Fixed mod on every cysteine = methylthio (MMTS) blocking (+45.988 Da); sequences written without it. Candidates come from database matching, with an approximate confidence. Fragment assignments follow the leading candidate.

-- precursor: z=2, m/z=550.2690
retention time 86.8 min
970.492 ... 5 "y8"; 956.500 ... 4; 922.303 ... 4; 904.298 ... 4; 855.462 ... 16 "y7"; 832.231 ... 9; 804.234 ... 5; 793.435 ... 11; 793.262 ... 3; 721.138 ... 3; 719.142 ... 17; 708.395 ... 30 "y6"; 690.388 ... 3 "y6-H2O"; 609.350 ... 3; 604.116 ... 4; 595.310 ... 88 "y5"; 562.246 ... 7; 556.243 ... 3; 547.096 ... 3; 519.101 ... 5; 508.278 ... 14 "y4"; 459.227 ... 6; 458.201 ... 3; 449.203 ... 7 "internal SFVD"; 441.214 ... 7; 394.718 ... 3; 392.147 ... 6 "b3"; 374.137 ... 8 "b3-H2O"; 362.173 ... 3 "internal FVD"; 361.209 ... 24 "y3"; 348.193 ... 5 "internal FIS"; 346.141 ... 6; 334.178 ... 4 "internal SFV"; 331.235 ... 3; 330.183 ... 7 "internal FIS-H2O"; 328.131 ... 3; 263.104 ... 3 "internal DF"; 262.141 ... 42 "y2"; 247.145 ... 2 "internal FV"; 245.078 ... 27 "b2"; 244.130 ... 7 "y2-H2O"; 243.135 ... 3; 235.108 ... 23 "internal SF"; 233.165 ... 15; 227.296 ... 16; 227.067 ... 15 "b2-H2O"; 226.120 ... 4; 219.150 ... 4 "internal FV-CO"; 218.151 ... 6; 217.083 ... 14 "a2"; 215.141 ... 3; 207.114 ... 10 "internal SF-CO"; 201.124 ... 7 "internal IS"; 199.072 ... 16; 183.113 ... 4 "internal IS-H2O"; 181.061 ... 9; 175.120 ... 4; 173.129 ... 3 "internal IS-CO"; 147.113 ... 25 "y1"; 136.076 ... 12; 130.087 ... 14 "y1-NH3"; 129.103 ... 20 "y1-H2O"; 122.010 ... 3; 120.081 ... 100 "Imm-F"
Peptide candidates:
#1 EDFISFVDK (very strong)
Calculated mass: 1098.5233 Da
Precursor mass error: +0.1 ppm
Bonds covered: 8 of 8
Measured neutral mass: 1098.523 Da
Order taken from the database: none

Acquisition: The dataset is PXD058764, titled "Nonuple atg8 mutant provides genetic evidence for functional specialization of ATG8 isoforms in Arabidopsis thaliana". The sample was obtained from Arabidopsis thaliana. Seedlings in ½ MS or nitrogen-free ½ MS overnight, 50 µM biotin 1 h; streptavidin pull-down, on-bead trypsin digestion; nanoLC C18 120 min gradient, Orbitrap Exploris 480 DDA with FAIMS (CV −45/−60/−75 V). Recorded for this sample: strain: Col-0; material: seedlings, 7-day-old; extract: streptavidin pull-down of biotinylated proteins, on-bead trypsin digest. The protein sample was treated with trypsin for digestion. Fragment spectra were generated by HCD and measured on Orbitrap Exploris 480.